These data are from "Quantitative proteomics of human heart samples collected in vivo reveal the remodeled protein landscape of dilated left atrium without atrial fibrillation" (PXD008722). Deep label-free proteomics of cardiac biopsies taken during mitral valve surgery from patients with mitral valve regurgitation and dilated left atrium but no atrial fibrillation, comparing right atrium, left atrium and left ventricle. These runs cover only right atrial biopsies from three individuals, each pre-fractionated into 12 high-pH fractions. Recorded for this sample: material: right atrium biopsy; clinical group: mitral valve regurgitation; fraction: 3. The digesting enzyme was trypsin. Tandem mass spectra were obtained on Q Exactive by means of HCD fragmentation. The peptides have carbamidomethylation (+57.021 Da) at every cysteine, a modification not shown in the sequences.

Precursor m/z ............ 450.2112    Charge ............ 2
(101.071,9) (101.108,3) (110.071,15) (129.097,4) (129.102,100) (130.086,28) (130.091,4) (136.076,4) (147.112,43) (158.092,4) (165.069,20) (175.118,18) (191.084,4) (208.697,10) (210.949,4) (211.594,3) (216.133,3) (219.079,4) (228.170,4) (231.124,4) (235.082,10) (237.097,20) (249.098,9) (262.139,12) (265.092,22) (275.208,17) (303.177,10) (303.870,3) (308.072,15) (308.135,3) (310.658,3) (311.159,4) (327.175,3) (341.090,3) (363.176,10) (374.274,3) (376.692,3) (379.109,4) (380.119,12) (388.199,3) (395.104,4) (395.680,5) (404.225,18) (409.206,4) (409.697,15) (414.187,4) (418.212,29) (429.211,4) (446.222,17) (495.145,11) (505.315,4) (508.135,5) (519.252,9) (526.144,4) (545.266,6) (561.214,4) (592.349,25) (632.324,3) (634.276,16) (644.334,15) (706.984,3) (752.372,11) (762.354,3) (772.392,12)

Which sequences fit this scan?
  M[+15.9949]CSMVKK (0.99)

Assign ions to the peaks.
y1: 147.112
y2: 275.208
y3: 374.274
y4: 505.315
y5: 592.349
y6: 752.372
y6^2+: 376.692
b2: 308.072
b3: 395.104
b4: 526.144
y1-18: 129.102
y1-17: 130.086
b4-18: 508.135
b5-64: 561.214
precursor-64^2+: 418.212
int(CSM): 379.109
imm. K: 101.108

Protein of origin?
Small ribosomal subunit protein eS1 (RPS3A, P61247), residues 110 to 116.

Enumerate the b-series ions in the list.
b2, b3 and b4.

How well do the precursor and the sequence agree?
Computed m/z 450.2110, giving +0.4 ppm error.

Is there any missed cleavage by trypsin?
1; cleavage was missed after K6.